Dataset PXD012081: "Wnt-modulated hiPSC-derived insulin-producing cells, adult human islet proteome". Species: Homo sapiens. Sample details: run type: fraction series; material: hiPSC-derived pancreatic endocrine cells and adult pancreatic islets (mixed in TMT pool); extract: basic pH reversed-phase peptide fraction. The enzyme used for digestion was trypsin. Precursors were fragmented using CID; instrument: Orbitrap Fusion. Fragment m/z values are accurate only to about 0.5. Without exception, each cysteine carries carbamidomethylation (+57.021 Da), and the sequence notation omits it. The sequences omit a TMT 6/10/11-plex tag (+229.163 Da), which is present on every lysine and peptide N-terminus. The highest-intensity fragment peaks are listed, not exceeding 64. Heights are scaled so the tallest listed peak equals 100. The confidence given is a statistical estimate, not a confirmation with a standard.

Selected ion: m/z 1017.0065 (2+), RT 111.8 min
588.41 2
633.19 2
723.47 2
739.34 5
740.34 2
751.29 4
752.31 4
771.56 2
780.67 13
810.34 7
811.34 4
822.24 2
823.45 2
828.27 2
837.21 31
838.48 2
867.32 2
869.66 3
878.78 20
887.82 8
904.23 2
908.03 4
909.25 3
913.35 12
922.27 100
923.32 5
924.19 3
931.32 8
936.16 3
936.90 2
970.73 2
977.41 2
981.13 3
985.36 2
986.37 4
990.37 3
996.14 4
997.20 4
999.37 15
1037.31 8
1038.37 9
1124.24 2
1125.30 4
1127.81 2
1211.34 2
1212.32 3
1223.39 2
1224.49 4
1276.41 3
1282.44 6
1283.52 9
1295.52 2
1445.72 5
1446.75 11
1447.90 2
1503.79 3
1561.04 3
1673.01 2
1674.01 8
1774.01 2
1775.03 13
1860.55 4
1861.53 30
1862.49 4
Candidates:
1. TTSGYAGGLSSAYGGLTSPG	0.90
Explained intensity: 12%
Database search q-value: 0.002
Neutral mass: 2031.998 Da
Stretches of unproven order: T1-Y5, G8-L9, G14-T17, S18-G20
Fragment ions:
588.41 2 y7
633.19 2 unknown
723.47 2 unknown
739.34 5 b5
740.34 2 b5 13C
751.29 4 y8
752.31 4 unknown
771.56 2 unknown
780.67 13 unknown
810.34 7 b6
811.34 4 b6 13C
822.24 2 y9
823.45 2 unknown
828.27 2 unknown
837.21 31 unknown
838.48 2 unknown
867.32 2 b7
869.66 3 unknown
878.78 20 unknown
887.82 8 unknown
904.23 2 unknown
908.03 4 unknown
909.25 3 unknown
913.35 12 unknown
922.27 100 unknown
923.32 5 unknown
924.19 3 unknown
931.32 8 unknown
936.16 3 unknown
936.90 2 unknown
970.73 2 unknown
977.41 2 unknown
981.13 3 unknown
985.36 2 unknown
986.37 4 unknown
990.37 3 unknown
996.14 4 unknown
997.20 4 unknown
999.37 15 unknown
1037.31 8 b9
1038.37 9 unknown
1124.24 2 unknown
1125.30 4 unknown
1127.81 2 unknown
1211.34 2 unknown
1212.32 3 unknown
1223.39 2 unknown
1224.49 4 unknown
1276.41 3 y15-H2O
1282.44 6 b12
1283.52 9 unknown
1295.52 2 unknown
1445.72 5 b13
1446.75 11 unknown
1447.90 2 unknown
1503.79 3 unknown
1561.04 3 unknown
1673.01 2 unknown
1674.01 8 unknown
1774.01 2 b17
1775.03 13 unknown
1860.55 4 unknown
1861.53 30 unknown
1862.49 4 unknown